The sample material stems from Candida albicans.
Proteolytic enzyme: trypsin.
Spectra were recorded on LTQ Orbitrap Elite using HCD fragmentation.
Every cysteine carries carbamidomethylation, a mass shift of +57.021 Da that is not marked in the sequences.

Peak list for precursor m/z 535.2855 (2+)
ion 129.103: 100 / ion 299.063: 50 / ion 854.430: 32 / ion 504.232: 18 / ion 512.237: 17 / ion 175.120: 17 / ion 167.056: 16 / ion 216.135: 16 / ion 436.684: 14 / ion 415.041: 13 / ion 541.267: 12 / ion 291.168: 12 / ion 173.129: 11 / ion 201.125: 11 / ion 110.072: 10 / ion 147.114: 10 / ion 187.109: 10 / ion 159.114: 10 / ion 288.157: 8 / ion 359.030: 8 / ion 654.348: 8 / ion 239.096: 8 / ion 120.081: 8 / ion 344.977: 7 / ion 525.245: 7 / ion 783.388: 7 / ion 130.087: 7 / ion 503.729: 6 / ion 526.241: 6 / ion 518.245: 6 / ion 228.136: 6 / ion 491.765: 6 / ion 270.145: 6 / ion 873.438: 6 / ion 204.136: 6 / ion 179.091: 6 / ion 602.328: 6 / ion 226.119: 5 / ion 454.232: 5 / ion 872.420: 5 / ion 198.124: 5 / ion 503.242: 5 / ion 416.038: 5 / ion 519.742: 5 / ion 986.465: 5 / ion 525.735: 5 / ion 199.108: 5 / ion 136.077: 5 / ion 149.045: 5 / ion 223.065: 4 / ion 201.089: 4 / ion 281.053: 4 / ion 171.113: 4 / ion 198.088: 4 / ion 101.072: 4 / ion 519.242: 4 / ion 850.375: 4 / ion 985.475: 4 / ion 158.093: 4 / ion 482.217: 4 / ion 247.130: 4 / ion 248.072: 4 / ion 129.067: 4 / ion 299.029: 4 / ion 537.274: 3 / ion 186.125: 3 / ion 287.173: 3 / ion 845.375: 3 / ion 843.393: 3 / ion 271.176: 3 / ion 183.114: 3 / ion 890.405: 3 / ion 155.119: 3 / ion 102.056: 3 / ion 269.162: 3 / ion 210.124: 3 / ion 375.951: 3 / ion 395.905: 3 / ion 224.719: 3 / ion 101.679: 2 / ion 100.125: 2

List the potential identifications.
SKAELSYSGK
Assignment confidence: 0.90

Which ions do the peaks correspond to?
147.114: y1 | 204.136: y2 | 291.168: y3 | 454.232: y4 | 541.267: y5 | 654.348: y6 | 783.388: y7 | 854.430: y8 | 491.765: y9^2+ | 216.135: b2 | 287.173: b3 | 129.103: y1-H2O | 130.087: y1-NH3 | 186.125: y2-H2O | 187.109: y2-NH3 | 198.124: b2-H2O | 199.108: b2-NH3 | 269.162: b3-H2O | 270.145: b3-NH3 | 102.056: imm E | 136.077: imm Y

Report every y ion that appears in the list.
y1, y2, y3, y4, y5, y6, y7, y8 and y9.